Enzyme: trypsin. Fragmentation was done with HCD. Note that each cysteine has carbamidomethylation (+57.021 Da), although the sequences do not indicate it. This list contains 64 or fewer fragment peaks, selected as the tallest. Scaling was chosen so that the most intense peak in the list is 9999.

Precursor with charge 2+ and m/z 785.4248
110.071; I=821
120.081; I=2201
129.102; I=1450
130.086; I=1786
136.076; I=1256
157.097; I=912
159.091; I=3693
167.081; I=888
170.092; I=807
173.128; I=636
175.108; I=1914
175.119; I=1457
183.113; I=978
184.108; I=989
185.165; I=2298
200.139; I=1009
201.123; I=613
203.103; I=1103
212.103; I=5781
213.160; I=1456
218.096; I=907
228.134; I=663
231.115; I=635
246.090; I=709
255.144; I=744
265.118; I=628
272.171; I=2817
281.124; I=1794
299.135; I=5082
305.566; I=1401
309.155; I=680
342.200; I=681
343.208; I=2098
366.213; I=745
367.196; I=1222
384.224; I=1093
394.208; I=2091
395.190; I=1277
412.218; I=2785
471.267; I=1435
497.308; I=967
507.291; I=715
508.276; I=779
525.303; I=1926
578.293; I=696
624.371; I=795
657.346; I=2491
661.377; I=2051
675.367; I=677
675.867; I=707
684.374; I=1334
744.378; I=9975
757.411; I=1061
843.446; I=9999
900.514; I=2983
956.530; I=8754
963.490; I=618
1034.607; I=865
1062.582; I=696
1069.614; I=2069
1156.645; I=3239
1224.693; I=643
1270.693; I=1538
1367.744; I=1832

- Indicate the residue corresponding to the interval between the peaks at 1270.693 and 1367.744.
  The residue matching the gap of 97.051 is proline (P), residue mass 97.053.

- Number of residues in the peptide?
  It has 14 residues.

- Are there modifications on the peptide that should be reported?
  No modifications to list.

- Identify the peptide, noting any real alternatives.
  TTPNSLLVSWQAPR - 99%

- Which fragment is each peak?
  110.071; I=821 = ?
120.081; I=2201 = ?
129.102; I=1450 = ?
130.086; I=1786 = ?
136.076; I=1256 = ?
157.097; I=912 = ?
159.091; I=3693 = Imm-W
167.081; I=888 = ?
170.092; I=807 = ?
173.128; I=636 = int(SL-CO)
175.108; I=1914 = a(2)
175.119; I=1457 = y(1)
183.113; I=978 = int(SL-H2O)
184.108; I=989 = int(PN-CO)
185.165; I=2298 = int(LV-CO)
200.139; I=1009 = ?
201.123; I=613 = int(SL)
203.103; I=1103 = b(2)
212.103; I=5781 = int(PN)
213.160; I=1456 = int(LV)
218.096; I=907 = ?
228.134; I=663 = ?
231.115; I=635 = ?
246.090; I=709 = ?
255.144; I=744 = y(2)-NH3
265.118; I=628 = ?
272.171; I=2817 = y(2)
281.124; I=1794 = int(PNS-H2O)
299.135; I=5082 = int(PNS)
305.566; I=1401 = ?
309.155; I=680 = ?
342.200; I=681 = ?
343.208; I=2098 = y(3)
366.213; I=745 = ?
367.196; I=1222 = ?
384.224; I=1093 = ?
394.208; I=2091 = ?
395.190; I=1277 = ?
412.218; I=2785 = int(PNSL)
471.267; I=1435 = y(4)
497.308; I=967 = ?
507.291; I=715 = ?
508.276; I=779 = ?
525.303; I=1926 = int(PNSLL)
578.293; I=696 = ?
624.371; I=795 = int(PNSLLV)
657.346; I=2491 = y(5)
661.377; I=2051 = ?
675.367; I=677 = y(12)-H2O++
675.867; I=707 = y(12)-NH3++
684.374; I=1334 = y(12)++
744.378; I=9975 = y(6)
757.411; I=1061 = ?
843.446; I=9999 = y(7)
900.514; I=2983 = ?
956.530; I=8754 = y(8)
963.490; I=618 = ?
1034.607; I=865 = ?
1062.582; I=696 = ?
1069.614; I=2069 = y(9)
1156.645; I=3239 = y(10)
1224.693; I=643 = ?
1270.693; I=1538 = y(11)
1367.744; I=1832 = y(12)